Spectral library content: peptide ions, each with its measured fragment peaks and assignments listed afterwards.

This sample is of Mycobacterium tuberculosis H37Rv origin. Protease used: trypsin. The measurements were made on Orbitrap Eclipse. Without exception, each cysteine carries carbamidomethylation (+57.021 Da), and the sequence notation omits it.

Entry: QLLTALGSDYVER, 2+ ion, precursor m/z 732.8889
119.049(46)
175.119(104) <y(1)>
181.659(60)
196.144(118)
197.128(186)
214.155(352) <a(2)>
224.139(158) <b(2)-18>
242.150(283) <b(2)>
268.166(46)
304.163(43) <y(2)>
337.224(96) <b(3)-18>
338.208(97) <b(3)-17>
355.234(201) <b(3)>
396.225(50)
420.263(45)
421.245(236)
438.272(61) <b(4)-18>
439.257(111) <b(4)-17>
464.288(43)
492.283(218)
509.311(92) <b(5)-18>
510.297(69) <b(5)-17>
547.281(45)
547.784(66)
566.295(225) <y(4)>
681.323(58) <y(5)>
714.878(49)
715.371(48)
723.885(318) <parent-18(2+)>
768.354(122) <y(6)>
825.375(1000) <y(7)>
915.548(51)
938.459(644) <y(8)>
1009.496(508) <y(9)>
1018.557(95)
1089.591(88)
1092.530(47) <y(10)-18>
1110.543(766) <y(10)>
1205.619(44) <y(11)-18>
1223.626(610) <y(11)>
Match probability: 99%

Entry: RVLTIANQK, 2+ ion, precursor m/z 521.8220
112.075(254)
129.102(860) <y(1)-18>
130.086(255) <y(1)-17>
147.113(426) <y(1)>
149.044(401)
151.041(234)
157.108(240)
175.118(420)
181.652(245)
181.670(259)
210.024(346)
212.022(210)
258.144(381) <y(2)-17>
274.188(425)
282.052(255)
283.050(298)
284.049(374)
296.180(216)
300.062(305)
302.059(309)
364.094(207)
365.095(219)
418.034(270)
470.311(203) <b(4)>
493.288(207)
494.176(239)
504.169(561)
504.242(619)
513.309(674) <parent-17(2+)>
583.396(735) <b(5)>
654.430(1000) <b(6)>
663.290(205)
698.347(212)
740.477(205) <a(7)>
768.474(853) <b(7)>
770.377(441)
814.410(308)
868.537(379) <y(8)-18>
869.524(307) <y(8)-17>
896.539(315) <b(8)>
Match probability: 99%

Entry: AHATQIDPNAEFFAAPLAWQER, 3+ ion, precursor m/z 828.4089
120.081(354) <imm. F>
175.119(97) <y(1)>
212.103(103)
216.098(126)
272.172(186)
298.178(115)
341.146(111)
450.242(153) <y(7)(2+)>
510.252(131) <b(10)(2+)>
574.773(107) <b(11)(2+)>
595.298(220)
618.301(115) <y(4)>
619.860(169)
622.330(101) <b(6)>
642.347(103)
689.339(148) <y(5)>
708.378(124)
737.360(231) <b(7)>
739.912(387)
740.413(673)
779.418(229)
785.491(199)
796.958(172)
878.484(136)
899.476(1000) <y(7)>
907.978(128)
962.521(131)
970.509(298) <y(8)>
1025.555(271)
1026.554(447)
1041.550(252) <y(9)>
1148.534(207) <b(11)>
1181.641(157)
1182.641(198)
1188.621(140) <y(10)>
1203.607(157)
1282.691(156)
1283.690(209)
1478.811(266)
1479.816(519)
Match probability: 99%

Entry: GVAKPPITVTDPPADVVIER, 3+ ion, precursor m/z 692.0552
119.049(564)
120.081(47)
129.101(250) <a(2)>
136.075(41)
157.096(34) <b(2)>
169.097(35) <internal PA>
173.128(52) <internal TV-28>
175.118(93) <y(1)>
181.658(102)
185.091(39)
200.138(70) <a(3)>
201.123(48) <internal TV>
381.180(61)
391.234(36)
409.247(40) <internal PPIT>
419.958(35)
449.753(158) <y(8)(2+)>
498.280(1000) <y(9)(2+)>
508.317(34)
516.314(41) <y(4)>
516.998(47)
615.383(101) <y(5)>
651.059(72)
652.049(167)
663.416(143) <b(7)>
706.377(72) <y(13)(2+)>
724.389(248)
730.410(69) <y(6)>
746.459(152) <b(8)-18>
764.466(227) <b(8)>
801.449(70) <y(7)>
860.462(37)
863.532(90) <b(9)>
898.499(426) <y(8)>
923.507(51)
995.551(806) <y(9)>
1079.608(200) <b(11)>
1110.572(93) <y(10)>
1111.593(38)
1211.616(56) <y(11)>
Match probability: 99%

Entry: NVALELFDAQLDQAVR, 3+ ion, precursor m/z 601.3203
120.081(374) <imm. F>
157.133(189) <internal AL-28>
169.097(113)
175.119(255) <y(1)>
185.128(171) <internal AL>
186.124(771) <a(2)>
214.119(365) <b(2)>
215.139(84) <internal LE-28>
243.134(139) <internal LE>
263.103(196) <internal FD>
274.188(128) <y(2)>
285.156(347) <b(3)>
314.171(216) <internal ALE>
315.129(85) <internal DAQ>
345.225(178) <y(3)>
398.241(96) <b(4)>
406.224(93) <y(7)-18(2+)>
427.255(86) <internal ALEL>
428.215(105) <internal DAQL>
434.290(180)
456.257(108) <y(4)-17>
473.283(545) <y(4)>
510.257(82) <b(5)-17>
527.282(262) <b(5)>
533.330(96)
548.322(94)
588.311(1000) <y(5)>
623.339(92) <b(6)-17>
640.367(268) <b(6)>
646.415(186)
701.394(954) <y(6)>
759.494(150)
812.427(207) <y(7)-17>
829.452(440) <y(7)>
900.488(283) <y(8)>
902.463(144) <b(8)>
998.490(115) <y(9)-17>
1015.515(382) <y(9)>
1162.583(286) <y(10)>
1275.661(98) <y(11)>
Match probability: 99%